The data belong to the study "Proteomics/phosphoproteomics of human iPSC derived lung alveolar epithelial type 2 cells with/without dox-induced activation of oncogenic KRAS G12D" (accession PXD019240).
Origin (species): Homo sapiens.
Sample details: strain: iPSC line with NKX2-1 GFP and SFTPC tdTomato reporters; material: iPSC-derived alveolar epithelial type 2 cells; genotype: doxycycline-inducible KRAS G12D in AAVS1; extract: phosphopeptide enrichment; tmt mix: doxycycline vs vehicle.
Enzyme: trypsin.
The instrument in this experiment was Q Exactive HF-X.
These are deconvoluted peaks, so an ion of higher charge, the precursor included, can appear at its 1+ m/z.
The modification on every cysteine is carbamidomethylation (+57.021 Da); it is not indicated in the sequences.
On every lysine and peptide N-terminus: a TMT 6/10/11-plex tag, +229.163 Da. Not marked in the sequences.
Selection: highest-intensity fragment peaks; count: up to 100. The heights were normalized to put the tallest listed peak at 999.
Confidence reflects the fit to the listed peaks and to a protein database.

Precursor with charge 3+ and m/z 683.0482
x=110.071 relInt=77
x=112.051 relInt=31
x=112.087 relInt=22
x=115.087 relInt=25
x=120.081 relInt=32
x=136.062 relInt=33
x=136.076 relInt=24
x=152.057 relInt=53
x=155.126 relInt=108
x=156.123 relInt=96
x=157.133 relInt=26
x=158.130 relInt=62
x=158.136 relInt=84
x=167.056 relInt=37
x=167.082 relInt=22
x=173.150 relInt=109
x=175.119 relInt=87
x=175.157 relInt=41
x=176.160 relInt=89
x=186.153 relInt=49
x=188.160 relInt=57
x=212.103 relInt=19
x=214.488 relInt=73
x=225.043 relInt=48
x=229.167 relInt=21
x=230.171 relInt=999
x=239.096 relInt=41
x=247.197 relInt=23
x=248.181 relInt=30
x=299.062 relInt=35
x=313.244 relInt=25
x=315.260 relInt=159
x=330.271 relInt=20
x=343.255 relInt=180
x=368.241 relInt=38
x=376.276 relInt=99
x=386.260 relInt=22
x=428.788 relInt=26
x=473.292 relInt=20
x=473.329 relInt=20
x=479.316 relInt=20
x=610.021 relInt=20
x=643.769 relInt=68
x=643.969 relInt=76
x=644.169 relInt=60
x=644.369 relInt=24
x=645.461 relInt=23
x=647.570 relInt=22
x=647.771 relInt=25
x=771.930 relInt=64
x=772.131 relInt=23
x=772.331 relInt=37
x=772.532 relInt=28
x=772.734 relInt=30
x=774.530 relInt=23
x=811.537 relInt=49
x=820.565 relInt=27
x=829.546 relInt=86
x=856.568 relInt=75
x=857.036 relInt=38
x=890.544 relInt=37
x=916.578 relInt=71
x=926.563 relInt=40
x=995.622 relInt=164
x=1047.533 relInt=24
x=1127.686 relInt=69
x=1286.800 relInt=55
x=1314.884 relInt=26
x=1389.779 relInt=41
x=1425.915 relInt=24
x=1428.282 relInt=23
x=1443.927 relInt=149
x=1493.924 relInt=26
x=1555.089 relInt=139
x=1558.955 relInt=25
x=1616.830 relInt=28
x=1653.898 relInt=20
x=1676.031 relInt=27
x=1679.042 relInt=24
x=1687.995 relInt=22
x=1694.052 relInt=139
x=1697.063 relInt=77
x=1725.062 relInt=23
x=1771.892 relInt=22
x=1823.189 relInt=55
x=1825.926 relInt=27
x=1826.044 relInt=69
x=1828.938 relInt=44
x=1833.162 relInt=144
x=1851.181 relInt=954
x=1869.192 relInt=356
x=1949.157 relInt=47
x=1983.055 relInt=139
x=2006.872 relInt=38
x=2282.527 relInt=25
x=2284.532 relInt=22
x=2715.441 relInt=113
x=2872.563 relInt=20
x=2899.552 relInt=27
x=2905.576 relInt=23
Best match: SKLS(+79.97)PS(+79.97)PSLRK
Estimated probability: 70%
Could also be: S(+79.97)KLSPS(+79.97)PSLRK [20%]
From protein: Zinc finger CCCH domain-containing protein 13 (ZC3H13, Q5T200) | Taxon: Homo sapiens
Explained peaks, taking the likeliest candidate: imm(R-NH3) at 112.087; cleaved tag at 230.171; y1 at 376.276; b4-H3PO4++ at 428.788; y3 at 645.461; y5-H2O at 811.537; y5 at 829.546; b4-H3PO4 at 856.568; y7-H3PO4 at 995.622